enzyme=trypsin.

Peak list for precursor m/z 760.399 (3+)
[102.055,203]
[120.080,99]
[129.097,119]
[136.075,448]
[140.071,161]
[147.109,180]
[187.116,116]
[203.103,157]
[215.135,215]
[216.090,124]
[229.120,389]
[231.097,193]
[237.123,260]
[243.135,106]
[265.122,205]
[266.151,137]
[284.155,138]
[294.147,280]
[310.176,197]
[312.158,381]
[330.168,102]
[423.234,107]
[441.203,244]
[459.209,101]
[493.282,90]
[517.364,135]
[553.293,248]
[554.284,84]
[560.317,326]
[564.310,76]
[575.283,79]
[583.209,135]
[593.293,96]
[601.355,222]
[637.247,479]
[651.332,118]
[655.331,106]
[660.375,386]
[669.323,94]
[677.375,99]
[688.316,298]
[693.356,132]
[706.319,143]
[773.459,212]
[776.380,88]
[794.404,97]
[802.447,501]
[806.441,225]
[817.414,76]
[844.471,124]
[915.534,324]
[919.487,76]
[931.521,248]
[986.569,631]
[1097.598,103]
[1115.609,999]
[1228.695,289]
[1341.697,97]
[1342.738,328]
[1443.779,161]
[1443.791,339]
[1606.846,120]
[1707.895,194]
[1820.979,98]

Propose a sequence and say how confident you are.
ETVELTYTNIEAILEHIYK
Estimated confidence: high

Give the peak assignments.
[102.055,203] [a1]
[120.080,99] [?]
[129.097,119] [?]
[136.075,448] [imm. Y]
[140.071,161] [?]
[147.109,180] [?]
[187.116,116] [?]
[203.103,157] [a2]
[215.135,215] [?]
[216.090,124] [?]
[229.120,389] [int VE]
[231.097,193] [b2]
[237.123,260] [?]
[243.135,106] [int EL]
[265.122,205] [?]
[266.151,137] [?]
[284.155,138] [?]
[294.147,280] [?]
[310.176,197] [y2]
[312.158,381] [b3-H2O]
[330.168,102] [b3]
[423.234,107] [?]
[441.203,244] [b4-H2O]
[459.209,101] [b4]
[493.282,90] [?]
[517.364,135] [?]
[553.293,248] [?]
[554.284,84] [b5-H2O]
[560.317,326] [y4]
[564.310,76] [?]
[575.283,79] [?]
[583.209,135] [?]
[593.293,96] [?]
[601.355,222] [?]
[637.247,479] [?]
[651.332,118] [?]
[655.331,106] [b6-H2O]
[660.375,386] [?]
[669.323,94] [?]
[677.375,99] [?]
[688.316,298] [?]
[693.356,132] [?]
[706.319,143] [?]
[773.459,212] [?]
[776.380,88] [?]
[794.404,97] [?]
[802.447,501] [y6]
[806.441,225] [?]
[817.414,76] [?]
[844.471,124] [?]
[915.534,324] [y7]
[919.487,76] [?]
[931.521,248] [?]
[986.569,631] [y8]
[1097.598,103] [y9-H2O]
[1115.609,999] [y9]
[1228.695,289] [y10]
[1341.697,97] [?]
[1342.738,328] [y11]
[1443.779,161] [y12]
[1443.791,339] [?]
[1606.846,120] [y13]
[1707.895,194] [y14]
[1820.979,98] [y15]

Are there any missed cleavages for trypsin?
It has none.

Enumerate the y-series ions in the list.
y2, y4, y6, y7, y8, y9, y10, y11, y12, y13, y14 and y15.

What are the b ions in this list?
b2, b3 and b4.